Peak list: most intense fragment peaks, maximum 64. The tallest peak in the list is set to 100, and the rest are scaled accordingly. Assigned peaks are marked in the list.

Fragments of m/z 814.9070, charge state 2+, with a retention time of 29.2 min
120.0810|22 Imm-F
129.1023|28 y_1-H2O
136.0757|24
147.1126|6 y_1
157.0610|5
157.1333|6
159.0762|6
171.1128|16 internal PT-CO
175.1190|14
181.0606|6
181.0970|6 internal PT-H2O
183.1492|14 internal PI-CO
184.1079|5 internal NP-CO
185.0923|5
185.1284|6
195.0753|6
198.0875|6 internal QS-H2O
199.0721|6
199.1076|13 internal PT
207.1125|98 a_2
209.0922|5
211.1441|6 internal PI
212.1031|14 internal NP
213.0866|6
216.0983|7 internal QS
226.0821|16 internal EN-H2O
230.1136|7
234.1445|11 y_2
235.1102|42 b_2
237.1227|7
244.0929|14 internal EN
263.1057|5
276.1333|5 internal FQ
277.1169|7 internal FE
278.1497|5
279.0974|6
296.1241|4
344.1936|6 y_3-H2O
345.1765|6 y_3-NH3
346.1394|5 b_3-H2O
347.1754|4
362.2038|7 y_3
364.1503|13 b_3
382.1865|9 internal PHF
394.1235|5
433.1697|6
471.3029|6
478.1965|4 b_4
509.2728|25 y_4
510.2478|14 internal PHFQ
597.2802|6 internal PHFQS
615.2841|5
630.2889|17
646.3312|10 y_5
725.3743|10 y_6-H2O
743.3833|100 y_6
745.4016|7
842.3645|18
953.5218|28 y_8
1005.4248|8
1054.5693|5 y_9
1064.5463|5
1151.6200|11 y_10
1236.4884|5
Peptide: SFENPTPIPHFQSK
Certainty: 0.99
Runners-up: none in contention
Mods: none
Chemical formula: C75H109N19O22
Calculated monoisotopic mass: 1627.7995 Da
Error: -0.0 ppm
Matched intensity: 73%
Bonds covered: 11 of 13
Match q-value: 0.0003
Protein: NmrA family protein (AA0117_g1294, A0A177DZK1)
Residues: 138-151
Observed mass: 1627.799 Da

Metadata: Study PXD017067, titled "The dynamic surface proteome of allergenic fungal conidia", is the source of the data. Sample details: organism: Alternaria alternata; material: resting conidia. Proteins were subjected to digestion with trypsin. Data acquired on Q Exactive.